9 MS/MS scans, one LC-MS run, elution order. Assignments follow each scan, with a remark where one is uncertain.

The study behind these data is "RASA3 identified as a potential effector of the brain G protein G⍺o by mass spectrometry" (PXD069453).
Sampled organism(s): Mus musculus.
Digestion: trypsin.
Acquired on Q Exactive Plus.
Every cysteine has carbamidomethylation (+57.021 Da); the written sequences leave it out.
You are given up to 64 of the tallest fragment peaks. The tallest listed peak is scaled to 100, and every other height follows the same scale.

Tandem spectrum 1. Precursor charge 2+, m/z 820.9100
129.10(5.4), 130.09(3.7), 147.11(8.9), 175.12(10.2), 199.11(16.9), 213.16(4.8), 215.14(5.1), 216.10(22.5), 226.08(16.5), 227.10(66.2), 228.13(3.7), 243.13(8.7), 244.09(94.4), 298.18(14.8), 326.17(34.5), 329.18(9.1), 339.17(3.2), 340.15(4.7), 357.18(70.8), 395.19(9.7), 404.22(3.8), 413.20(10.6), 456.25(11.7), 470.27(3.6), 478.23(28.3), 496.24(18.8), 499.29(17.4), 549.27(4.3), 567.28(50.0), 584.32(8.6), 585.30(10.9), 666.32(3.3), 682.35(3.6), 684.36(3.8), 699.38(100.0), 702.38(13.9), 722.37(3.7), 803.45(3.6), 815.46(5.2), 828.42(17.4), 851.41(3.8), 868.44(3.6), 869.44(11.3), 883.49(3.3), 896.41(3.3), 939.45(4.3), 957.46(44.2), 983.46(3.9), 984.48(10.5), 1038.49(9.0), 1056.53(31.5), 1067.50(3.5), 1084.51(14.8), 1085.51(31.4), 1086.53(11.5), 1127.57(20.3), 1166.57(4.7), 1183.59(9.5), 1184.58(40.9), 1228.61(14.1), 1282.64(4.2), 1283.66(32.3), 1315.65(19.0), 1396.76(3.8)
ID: [+26.0157]-EAVSTAVEEPPTTQR (90%)
Precursor error: +0.1 ppm; Matched intensity: 47%; Bond coverage: 10 of 14; Species: Mus musculus; Order not shown by the fragments: E1-A2, P10-T12, T13-Q14
Peak labels: y6 = 699.38; b2 = 227.10; b6-H2O = 567.28; y8 = 957.46; b3 = 326.17; y9 = 1056.53; y10 = 1127.57; y12 = 1315.65; b5-H2O = 496.24; y7 = 828.42; a2 = 199.11; a3 = 298.18; y11 = 1228.61; b4 = 413.20; y1 = 175.12; b4-H2O = 395.19; y5-H2O = 584.32; y8-H2O = 939.45; y3 = 404.22; b7 = 684.36; y6-NH3 = 682.35

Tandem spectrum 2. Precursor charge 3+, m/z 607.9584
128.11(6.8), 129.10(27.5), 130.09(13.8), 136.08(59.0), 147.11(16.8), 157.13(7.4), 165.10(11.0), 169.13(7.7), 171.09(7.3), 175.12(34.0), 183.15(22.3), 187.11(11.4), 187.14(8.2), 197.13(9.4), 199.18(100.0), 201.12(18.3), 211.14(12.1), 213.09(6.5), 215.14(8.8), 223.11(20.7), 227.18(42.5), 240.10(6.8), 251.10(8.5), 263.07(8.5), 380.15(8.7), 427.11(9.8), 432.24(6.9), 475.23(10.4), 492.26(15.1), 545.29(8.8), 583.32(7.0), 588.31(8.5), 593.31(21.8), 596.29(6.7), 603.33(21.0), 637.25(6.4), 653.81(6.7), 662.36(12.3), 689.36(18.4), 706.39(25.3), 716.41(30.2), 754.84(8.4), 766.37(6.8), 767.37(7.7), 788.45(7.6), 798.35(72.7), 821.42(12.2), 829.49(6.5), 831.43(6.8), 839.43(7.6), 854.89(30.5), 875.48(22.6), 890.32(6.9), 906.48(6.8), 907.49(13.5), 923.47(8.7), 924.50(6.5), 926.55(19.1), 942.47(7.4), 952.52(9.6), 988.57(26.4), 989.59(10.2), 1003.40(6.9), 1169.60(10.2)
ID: ILSSDDYGKDLTSVMR and a sodium ion in place of a proton (+21.982 Da), position not fixed by the fragments (90%)
Species: Mus musculus
Peak labels: a2 = 199.18; y14 2+ = 798.35; imm. Y = 136.08; b2 = 227.18; y1 = 175.12; y15 2+ = 854.89; y6 = 706.39; y5 = 593.31; int LS = 201.12; y4 = 492.26; y7 = 821.42; int SV = 187.11; y10 = 1169.60; int SSDD[+21.9819] = 427.11; int LT-H2O = 197.13; int LT = 215.14; y13 2+ = 754.84; int LT-CO = 187.14; y11 2+ = 653.81

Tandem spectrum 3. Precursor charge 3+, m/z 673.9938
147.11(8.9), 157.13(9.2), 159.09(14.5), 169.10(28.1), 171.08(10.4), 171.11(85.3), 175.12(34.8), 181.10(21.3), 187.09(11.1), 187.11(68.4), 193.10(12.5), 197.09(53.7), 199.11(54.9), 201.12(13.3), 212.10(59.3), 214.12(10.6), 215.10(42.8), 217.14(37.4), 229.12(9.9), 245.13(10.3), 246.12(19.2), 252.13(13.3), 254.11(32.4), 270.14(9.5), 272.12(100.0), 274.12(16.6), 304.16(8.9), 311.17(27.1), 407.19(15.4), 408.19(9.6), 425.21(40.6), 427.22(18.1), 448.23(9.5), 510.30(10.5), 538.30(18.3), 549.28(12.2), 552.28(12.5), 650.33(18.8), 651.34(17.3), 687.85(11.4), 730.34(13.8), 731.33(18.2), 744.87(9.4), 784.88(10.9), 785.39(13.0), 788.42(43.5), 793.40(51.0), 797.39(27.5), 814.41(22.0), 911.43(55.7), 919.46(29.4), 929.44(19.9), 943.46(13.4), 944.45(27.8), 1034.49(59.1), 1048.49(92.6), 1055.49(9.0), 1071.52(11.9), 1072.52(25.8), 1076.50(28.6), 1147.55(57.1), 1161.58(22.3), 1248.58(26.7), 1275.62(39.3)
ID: [+42.0106]-TAGYPNVNIHNFTTSWR (85%)
Molecular formula: C91H130N26O27; Precursor error: -0.1 ppm; Matched intensity: 52%; Bond coverage: 14 of 16; Species: Mus musculus; Order not shown by the fragments: T1-A2, S15-W16
Peak labels: b3 = 272.12; y8 = 1048.49; a2 = 187.11; int PN = 212.10; y7 = 911.43; b2-H2O = 197.09; y13 2+ = 793.40; b2 = 215.10; int PNVN = 425.21; y10 = 1275.62; y1 = 175.12; b3-H2O = 254.11; y6 = 797.39; int PNV = 311.17; y9 = 1161.58; int SW-CO = 246.12; y5 = 650.33; int PNVNI = 538.30; int SW = 274.12; imm. W = 159.09; y13-NH3 2+ M+1 = 785.39; y4 = 549.28; y11 2+ = 687.85; y13-NH3 2+ = 784.88; int NV = 214.12; y3 = 448.23; y12 2+ = 744.87

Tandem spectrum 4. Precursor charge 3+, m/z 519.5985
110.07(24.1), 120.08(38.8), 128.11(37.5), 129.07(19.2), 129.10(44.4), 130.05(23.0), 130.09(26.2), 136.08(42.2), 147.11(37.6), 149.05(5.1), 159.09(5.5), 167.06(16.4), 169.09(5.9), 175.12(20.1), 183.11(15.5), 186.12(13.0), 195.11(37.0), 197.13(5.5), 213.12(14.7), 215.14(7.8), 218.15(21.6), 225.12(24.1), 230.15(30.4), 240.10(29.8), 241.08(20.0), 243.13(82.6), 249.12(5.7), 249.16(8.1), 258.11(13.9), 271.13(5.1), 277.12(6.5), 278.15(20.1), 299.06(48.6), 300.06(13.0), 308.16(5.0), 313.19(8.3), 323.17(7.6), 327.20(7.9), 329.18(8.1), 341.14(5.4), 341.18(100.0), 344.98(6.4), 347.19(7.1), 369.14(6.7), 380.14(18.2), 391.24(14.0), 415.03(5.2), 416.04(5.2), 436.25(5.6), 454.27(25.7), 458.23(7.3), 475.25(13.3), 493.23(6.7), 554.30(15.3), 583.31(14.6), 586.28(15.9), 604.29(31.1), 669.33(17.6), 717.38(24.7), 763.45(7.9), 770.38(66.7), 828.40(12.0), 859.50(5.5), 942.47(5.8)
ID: [+42.0106]-IGQLEEQLEQEAK (85%)
Molecular formula: C66H109N17O26; Precursor error: +0.5 ppm; Matched intensity: 40%; Bond coverage: 10 of 12; Species: Mus musculus; Order not shown by the fragments: I1-G2, E6-Q7
Peak labels: b3 = 341.18; y1-H2O = 129.10; y1 = 147.11; a1 = 128.11; b2-H2O = 195.11; y5 = 604.29; y1-NH3 = 130.09; b4 = 454.27; y6 = 717.38; y2 = 218.15; y5-H2O = 586.28; b2 = 213.12; b5 = 583.31; y4 = 475.25; y7-NH3 = 828.40; a3 = 313.19; y3-H2O = 329.18; b3-H2O = 323.17; y4-NH3 = 458.23; y3 = 347.19

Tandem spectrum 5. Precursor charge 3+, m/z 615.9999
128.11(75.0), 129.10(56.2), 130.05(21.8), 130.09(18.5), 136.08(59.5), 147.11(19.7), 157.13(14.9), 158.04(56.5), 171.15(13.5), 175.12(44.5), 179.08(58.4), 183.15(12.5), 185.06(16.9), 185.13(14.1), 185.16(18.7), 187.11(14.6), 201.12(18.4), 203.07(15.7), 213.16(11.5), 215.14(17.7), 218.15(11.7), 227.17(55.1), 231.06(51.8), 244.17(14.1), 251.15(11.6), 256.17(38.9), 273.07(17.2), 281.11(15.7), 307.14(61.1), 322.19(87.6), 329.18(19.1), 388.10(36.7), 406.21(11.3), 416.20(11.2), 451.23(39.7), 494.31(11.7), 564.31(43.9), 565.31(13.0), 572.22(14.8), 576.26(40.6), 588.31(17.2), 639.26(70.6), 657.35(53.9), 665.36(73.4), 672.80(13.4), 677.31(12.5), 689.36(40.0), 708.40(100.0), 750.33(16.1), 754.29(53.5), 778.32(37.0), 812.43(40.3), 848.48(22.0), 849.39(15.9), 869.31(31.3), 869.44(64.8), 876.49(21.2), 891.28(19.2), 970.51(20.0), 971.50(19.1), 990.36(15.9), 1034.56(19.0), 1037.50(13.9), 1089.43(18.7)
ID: [+42.0106]-LVARPEPATGFTLEFR (35%)
Peak labels: b6 = 708.40; y2 = 322.19; a1 = 128.11; y5 = 665.36; a2 = 227.17; y1 = 175.12; y4 = 564.31; y6 = 812.43; y3 = 451.23; b8 = 876.49; b10 = 1034.56

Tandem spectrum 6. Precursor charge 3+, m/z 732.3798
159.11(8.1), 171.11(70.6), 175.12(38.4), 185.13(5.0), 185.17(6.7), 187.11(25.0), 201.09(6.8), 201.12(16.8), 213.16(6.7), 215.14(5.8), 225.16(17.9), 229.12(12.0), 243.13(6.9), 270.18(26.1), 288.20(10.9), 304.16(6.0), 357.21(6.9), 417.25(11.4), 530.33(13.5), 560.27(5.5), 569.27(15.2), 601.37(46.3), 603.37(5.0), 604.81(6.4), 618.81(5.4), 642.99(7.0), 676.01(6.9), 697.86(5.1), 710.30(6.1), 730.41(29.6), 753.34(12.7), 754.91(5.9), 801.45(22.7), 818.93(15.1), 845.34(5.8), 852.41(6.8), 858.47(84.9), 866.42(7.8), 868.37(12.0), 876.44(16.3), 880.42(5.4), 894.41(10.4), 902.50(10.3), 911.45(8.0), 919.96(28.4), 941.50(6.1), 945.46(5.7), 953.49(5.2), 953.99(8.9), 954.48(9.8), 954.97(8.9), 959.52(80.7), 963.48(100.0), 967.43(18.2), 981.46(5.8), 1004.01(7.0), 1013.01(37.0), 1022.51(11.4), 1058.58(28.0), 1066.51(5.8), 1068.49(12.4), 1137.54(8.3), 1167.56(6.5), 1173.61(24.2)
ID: GLVSSDELAKDVTGAEALLER with a sodium ion in place of a proton (+21.982 Da) (unlocalised) (90%)
Species: Mus musculus
Peak labels: y18 2+ = 963.48; y8 = 858.47; y9 = 959.52; b2 = 171.11; y5 = 601.37; y1 = 175.12; y19 2+ = 1013.01; y6 = 730.41; y17 2+ = 919.96; y10 = 1058.58; b3 = 270.18; int VS = 187.11; y11 = 1173.61; y7 = 801.45; int VT = 201.12; y16 2+ = 876.44; b11 2+ = 569.27; y15 2+ = 818.93; y4 = 530.33; y3 = 417.25; b10 = 1022.51; b9 = 894.41; y18-H2O 2+ = 954.48; y18-NH3 2+ = 954.97; b11 = 1137.54; int VS-CO = 159.11; y17-NH3 2+ = 911.45; a9 = 866.42; y19-H2O 2+ = 1004.01; b4 = 357.21; int LE = 243.13; int AE = 201.09; int LV = 213.16; int LV-CO = 185.17; y9-H2O = 941.50; b7 = 710.30; y2 = 304.16; int LE-CO = 215.14; b11-H2O 2+ = 560.27; b12 2+ = 618.81; int LA = 185.13

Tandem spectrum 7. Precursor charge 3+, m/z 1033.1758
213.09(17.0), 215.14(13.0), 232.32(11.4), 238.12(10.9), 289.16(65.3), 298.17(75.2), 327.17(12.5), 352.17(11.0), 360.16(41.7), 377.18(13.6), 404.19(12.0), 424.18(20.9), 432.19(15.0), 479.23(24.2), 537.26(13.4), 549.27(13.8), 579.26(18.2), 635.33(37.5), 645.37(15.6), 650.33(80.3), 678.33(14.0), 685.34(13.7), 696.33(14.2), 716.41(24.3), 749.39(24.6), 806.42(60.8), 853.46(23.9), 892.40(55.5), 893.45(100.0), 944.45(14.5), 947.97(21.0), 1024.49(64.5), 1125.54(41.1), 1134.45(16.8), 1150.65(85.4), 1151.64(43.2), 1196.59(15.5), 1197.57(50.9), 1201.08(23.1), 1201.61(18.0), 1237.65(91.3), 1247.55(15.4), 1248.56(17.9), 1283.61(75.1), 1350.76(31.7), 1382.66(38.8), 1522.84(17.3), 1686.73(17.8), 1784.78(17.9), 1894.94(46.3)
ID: VTGSFGFPDFFPCDTAISPSLHAAAQISR via the M+1 peak (90%)
Molecular formula: C140H206N36O42S; Matched intensity: 34%; Bond coverage: 10 of 28; Species: Mus musculus; Order not shown by the fragments: V1-G6, P8-F11, P12-D14, T15-A16, P19-L21, A24-R29
Peak labels: y12 = 1237.65; y11 = 1150.65; int ISP = 298.17; y18 = 1894.94; int FPD = 360.16; y13 = 1350.76; y7 = 716.41; y8 = 853.46; y22 2+ = 1201.08; y18 2+ = 947.97; y15 = 1522.84; y6 = 645.37; b7 = 696.33; b7-H2O = 678.33; b6 = 549.27; b4-H2O = 327.17

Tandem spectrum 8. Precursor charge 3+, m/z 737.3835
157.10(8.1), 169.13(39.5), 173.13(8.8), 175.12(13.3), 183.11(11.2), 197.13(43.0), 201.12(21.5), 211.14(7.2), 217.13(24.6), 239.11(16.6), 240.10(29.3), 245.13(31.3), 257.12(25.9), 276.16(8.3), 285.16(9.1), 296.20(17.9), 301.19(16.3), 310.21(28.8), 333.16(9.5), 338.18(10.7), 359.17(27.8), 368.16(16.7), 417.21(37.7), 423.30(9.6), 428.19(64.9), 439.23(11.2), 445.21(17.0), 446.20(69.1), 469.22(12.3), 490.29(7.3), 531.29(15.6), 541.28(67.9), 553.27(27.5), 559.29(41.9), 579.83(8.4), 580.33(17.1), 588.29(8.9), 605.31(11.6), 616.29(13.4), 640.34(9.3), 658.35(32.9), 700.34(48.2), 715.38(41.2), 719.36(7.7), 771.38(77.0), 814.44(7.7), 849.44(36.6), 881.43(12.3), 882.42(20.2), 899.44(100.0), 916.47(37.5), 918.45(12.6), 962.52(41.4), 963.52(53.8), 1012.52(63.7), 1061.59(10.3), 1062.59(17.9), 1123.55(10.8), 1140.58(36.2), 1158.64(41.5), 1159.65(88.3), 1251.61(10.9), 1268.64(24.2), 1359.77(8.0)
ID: [+26.0157]-FANSLVGVQQQLQAFNTYR (90%)
Precursor error: +0.3 ppm; Matched intensity: 58%; Bond coverage: 17 of 18; Species: Mus musculus; Order not shown by the fragments: F1-A2
Peak labels: y7 = 899.44; y6 = 771.38; b4 = 446.20; b5-H2O = 541.28; b4-H2O = 428.19; y8 = 1012.52; y5 = 700.34; b5 = 559.29; b7 = 715.38; y9 = 1140.58; b6 = 658.35; b2 = 245.13; b3 = 359.17; y4 = 553.27; int QQ = 257.12; a2 = 217.13; y10 = 1268.64; int SL = 201.12; y7-NH3 = 882.42; a5 = 531.29; y1 = 175.12; y7-H2O = 881.43; y3 = 439.23; int SL-H2O = 183.11; y10-NH3 = 1251.61; y9-NH3 = 1123.55; y2 = 338.18; int AFN = 333.16; b6-H2O = 640.34; int GVQ = 285.16; int SL-CO = 173.13; int VG = 157.10; b8 = 814.44

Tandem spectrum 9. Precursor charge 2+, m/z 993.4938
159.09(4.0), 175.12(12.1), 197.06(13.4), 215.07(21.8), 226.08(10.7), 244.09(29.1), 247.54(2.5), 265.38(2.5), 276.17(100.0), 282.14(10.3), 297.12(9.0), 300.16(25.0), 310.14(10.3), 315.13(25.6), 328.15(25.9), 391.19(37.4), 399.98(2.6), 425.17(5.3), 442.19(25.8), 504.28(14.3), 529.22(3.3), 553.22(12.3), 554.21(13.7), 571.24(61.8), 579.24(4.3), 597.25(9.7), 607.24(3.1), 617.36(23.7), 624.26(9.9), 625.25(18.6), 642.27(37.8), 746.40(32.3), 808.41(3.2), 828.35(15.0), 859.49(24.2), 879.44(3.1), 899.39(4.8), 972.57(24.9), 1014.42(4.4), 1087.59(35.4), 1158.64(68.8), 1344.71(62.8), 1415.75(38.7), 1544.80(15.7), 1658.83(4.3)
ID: unidentified